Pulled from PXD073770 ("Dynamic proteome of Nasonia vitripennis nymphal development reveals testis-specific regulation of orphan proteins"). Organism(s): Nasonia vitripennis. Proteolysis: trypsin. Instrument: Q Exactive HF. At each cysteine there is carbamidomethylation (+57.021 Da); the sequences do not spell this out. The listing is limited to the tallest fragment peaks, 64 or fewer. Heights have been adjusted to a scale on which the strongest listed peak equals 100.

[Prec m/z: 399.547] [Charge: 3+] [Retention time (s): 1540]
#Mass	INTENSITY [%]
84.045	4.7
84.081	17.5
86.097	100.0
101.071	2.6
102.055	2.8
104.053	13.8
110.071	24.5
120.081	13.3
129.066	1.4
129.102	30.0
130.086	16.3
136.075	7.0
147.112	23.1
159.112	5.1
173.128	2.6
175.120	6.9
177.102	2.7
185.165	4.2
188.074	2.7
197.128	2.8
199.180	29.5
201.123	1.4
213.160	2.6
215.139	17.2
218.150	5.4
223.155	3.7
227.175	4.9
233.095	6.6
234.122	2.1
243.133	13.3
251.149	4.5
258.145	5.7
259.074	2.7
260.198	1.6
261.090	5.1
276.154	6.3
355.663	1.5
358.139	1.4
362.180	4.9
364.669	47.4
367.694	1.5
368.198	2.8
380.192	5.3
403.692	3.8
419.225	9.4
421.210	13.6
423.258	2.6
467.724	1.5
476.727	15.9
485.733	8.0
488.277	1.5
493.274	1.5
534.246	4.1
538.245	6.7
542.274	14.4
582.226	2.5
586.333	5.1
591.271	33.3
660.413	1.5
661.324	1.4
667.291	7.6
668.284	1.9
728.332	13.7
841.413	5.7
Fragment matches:
mz,ion
86.097,imm(L/I)
364.669,y8(2+)
591.271,y7
129.102,y1-H2O
199.180,a2
110.071,imm(H)
147.112,y1
84.081,imm(K-NH3)
215.139,internal LE-CO
130.086,y1-NH3
476.727,y10-H2O(2+)
542.274,y11(2+)
728.332,y8
421.210,y9(2+)
243.133,internal LE
419.225,y5
485.733,y10(2+)
841.413,y9
218.150,y2
380.192,internal ELH
362.180,internal ELH-H2O
227.175,b2
84.045,imm(E-H2O)
251.149,internal LH
534.246,y6
223.155,internal LH-CO
102.055,imm(E)
493.274,internal LELH
355.663,y8-H2O(2+)
201.123,y2-NH3
Likeliest peptide: LLELHGDGGSAK [very strong, 99%]
Elemental formula: C51H85N15O18 | Intensity explained: 77% | Bond coverage: 9 of 11 | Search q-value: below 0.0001 | Protein: Small ribosomal subunit protein eS1 (100115751, A0A7M7LJ09) | Organism: Nasonia vitripennis | Neutral mass: 1195.619 Da